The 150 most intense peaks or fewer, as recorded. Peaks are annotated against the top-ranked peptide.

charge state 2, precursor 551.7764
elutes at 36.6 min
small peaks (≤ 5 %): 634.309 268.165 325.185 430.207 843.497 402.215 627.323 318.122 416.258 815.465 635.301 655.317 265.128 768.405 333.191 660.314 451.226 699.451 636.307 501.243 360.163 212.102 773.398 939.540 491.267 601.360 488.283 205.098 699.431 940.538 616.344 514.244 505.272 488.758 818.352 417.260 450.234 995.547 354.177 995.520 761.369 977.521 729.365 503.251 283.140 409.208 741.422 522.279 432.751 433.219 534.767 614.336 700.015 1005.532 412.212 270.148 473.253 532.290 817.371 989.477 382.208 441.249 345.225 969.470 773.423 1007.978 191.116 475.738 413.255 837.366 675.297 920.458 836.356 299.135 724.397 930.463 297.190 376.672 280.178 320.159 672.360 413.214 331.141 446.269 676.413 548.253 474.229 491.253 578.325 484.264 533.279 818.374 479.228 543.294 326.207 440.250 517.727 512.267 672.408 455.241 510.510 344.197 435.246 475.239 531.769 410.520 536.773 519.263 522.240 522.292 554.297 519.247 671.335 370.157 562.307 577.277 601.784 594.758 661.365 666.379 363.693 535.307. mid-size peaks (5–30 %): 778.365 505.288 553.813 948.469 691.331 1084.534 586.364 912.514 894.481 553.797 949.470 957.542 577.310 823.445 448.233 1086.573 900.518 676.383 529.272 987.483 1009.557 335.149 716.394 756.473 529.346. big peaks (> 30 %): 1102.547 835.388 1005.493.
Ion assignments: 335.149 -> y2 +C(+57.02)R; 448.233 -> y3 +L; 634.309 -> y4 +W; 691.331 -> y5 +G; 778.365 -> y6 +S; 835.388 -> y7 +G; 948.469 -> y8 +L; 1005.493 -> y9 +G; 503.251 -> y9++; 268.165 -> b3 +PGL; 325.185 -> b4 +G; 412.212 -> b5 +S; 655.317 -> b7 +GW; 768.405 -> b8 +L; 318.122 -> y2-NH3; 817.371 -> y7-H2O; 818.352 -> y7-NH3; 930.463 -> y8-H2O; 987.483 -> y9-H2O; 451.226 -> b6-H2O; 297.190 -> a4; 627.323 -> a7; 1102.547 -> prec; 331.141 -> internal SGW; 818.374 -> y7-H2O 13C; 949.470 -> y8 13C
Shortlist:
- PGLGSGWLC(+57.02)R [almost certain]
Elemental formula: C48H75N15O13S | Theoretical neutral mass: 1101.5389 Da | Matched intensity: 49% | Bonds covered: 8 of 9 | Neutral mass: 1101.538 Da | Termini: one end was not made by the enzyme

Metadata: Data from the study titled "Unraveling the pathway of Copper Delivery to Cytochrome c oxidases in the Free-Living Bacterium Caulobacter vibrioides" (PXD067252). Sample species: Caulobacter vibrioides NA1000. Experimental condition: strain: NA1000; material: whole cells. The digest was prepared with trypsin. Measurements were performed with timsTOF Pro as the instrument.